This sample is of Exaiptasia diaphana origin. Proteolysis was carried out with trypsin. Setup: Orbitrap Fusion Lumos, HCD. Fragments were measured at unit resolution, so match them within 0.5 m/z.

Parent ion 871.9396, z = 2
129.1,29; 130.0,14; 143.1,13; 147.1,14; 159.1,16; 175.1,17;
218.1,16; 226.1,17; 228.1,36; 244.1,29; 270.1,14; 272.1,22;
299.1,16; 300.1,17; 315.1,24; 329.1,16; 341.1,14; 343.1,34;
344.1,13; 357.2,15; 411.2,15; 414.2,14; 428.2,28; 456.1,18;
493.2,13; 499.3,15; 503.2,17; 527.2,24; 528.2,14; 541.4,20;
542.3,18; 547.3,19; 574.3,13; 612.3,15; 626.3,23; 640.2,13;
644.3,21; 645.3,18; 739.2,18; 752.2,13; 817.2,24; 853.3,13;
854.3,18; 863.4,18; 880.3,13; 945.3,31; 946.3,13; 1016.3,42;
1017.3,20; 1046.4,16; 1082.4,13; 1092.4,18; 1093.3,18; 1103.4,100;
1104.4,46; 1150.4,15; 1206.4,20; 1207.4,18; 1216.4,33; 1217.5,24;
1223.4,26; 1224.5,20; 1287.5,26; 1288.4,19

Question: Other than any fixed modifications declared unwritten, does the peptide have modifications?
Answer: Yes, the peptide carries carbamidomethylation on D10.

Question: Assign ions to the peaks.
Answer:
ion	m/z
y1 +R	175.1
y5	503.2
y6 +A	574.3
y8 +D(cam)A	817.2
y9 +Q	945.3
y10 +A	1016.3
y11 +S	1103.4
y12 +L	1216.4
b2 +VQ	228.1
b3 +A	299.1
b4 +D	414.2
b5 +L	527.2
b6 +L	640.2
b12-NH3	1223.4
a6	612.3
y9 isotope	946.3
y10 isotope	1017.3
y11 isotope	1104.4
y12 isotope	1217.5
b12-NH3 isotope	1224.5

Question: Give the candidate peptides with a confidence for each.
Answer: VQADLLSAQD(cam)AAGAAER
Confidence: 0.90

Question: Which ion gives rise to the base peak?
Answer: The peak at m/z 1103.4 is assigned to y11, which represents the last 11 residues (SAQDAAGAAER), charge 1+.

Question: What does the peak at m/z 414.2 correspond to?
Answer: m/z 414.2 corresponds to b4, i.e. the first 4 residues (VQAD), charge 1+.

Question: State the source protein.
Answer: Myosin heavy chain (A0A913XA98), residues 1751 to 1767; the same sequence is also encoded elsewhere (other genes: 1).

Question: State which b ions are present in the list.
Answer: b2, b3, b4, b5 and b6.